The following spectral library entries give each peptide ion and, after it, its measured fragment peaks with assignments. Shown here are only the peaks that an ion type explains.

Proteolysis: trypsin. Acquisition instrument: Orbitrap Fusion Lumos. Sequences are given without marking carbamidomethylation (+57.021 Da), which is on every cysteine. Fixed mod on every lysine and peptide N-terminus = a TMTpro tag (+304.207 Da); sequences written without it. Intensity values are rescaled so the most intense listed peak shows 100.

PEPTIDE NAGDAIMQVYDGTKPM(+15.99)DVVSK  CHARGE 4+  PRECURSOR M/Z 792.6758
260.106 14 internal-MQ
305.215 12 tag ion
360.121 9 internal-PM(+15.99)D
451.319 20 y_1
459.191 7 internal-PM(+15.99)DV
538.350 49 y_2
637.419 24 y_3
662.341 37 b_4
706.404 6 internal-DGTK
733.379 100 b_5
736.484 8 y_4
846.461 65 b_6
977.502 21 b_7
1031.603 26 y_7-CH4SO
1095.601 16 y_7
1105.566 8 b_8
1106.565 11 b_8 isotope
Confidence in the match: confident, 99%

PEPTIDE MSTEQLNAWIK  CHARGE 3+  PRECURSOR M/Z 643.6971
159.091 26 imm. W
228.134 6 internal-LN
258.123 4 internal-AW
305.214 6 tag ion
367.232 4 y_3-NH3²⁺
372.167 4 internal-NAW
436.254 14 b_1
451.319 100 y_1
505.275 4 b_2-H2O
523.285 15 b_2
564.403 82 y_2
606.323 14 b_3-H2O
624.333 26 b_3
725.378 4 a_4
735.366 4 b_4-H2O
750.482 24 y_3
753.375 42 b_4
821.516 9 y_4
853.438 6 a_5
863.426 4 b_5-H2O
881.433 60 b_5
935.561 5 y_5
994.518 10 b_6
1108.562 9 b_7
1179.601 9 b_8
Confidence in the match: confident, 99%

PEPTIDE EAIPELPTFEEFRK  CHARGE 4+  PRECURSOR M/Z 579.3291
199.107 18 internal-PT
227.102 43 internal-PE
305.214 4 tag ion
340.185 10 internal-IPE
377.748 6 y_3²⁺
406.262 3 a_1
434.256 37 b_1
442.270 4 y_4²⁺
451.320 8 y_1
453.251 5 y_8³⁺
477.298 10 a_2
505.294 100 b_2
506.790 4 y_5²⁺
590.383 14 a_3
618.377 84 b_3
630.848 20 y_7²⁺
670.366 4 y_8-H2O²⁺
670.864 5 y_8-NH3²⁺
679.374 99 y_8²⁺
735.916 20 y_9²⁺
800.436 13 y_10²⁺
844.471 25 b_5
848.963 13 y_11²⁺
1357.744 6 y_8
1542.804 4 b_11-H2O
Confidence in the match: confident, 99%

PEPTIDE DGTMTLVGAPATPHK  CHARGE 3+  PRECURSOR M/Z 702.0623
294.693 46 y_2²⁺
305.214 36 tag ion
343.219 48 y_3²⁺
384.739 14 y_4-H2O²⁺
451.319 77 y_1
578.311 25 b_3
588.377 36 y_2
685.432 100 y_3
709.356 23 b_4
810.398 60 b_5
923.475 32 b_6
954.568 36 y_6
1022.557 19 b_7
1079.581 24 b_8
1150.618 22 b_9
Confidence in the match: confident, 99%

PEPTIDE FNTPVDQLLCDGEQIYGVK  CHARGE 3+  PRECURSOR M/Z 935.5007
244.092 10 internal-DQ
276.063 12 internal-CD
312.155 12 internal-PVD
333.084 14 internal-CDG
357.175 6 internal-DQL
389.148 7 internal-LCD
440.213 16 internal-PVDQ
451.319 95 y_1
452.282 14 b_1
462.127 16 internal-CDGE
550.388 23 y_2
566.325 24 b_2
607.409 93 y_3
639.380 7 a_3
649.362 7 b_3-H2O
667.373 94 b_3
770.472 100 y_4
835.500 8 a_5
863.492 41 b_5
883.554 22 y_5
978.518 37 b_6
1011.620 7 y_6
1106.578 38 b_7
1191.667 7 a_8
1219.662 39 b_8
1332.746 31 b_9
Confidence in the match: confident, 99%

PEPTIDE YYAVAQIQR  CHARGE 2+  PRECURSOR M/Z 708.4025
286.150 37 y_2-NH3
305.215 74 tag ion
468.278 69 b_1
631.341 40 b_2
702.378 100 b_3
714.424 36 y_6
785.458 40 y_7
801.446 77 b_4
872.486 70 b_5
948.526 94 y_8
1000.537 66 b_6
Confidence in the match: confident, 99%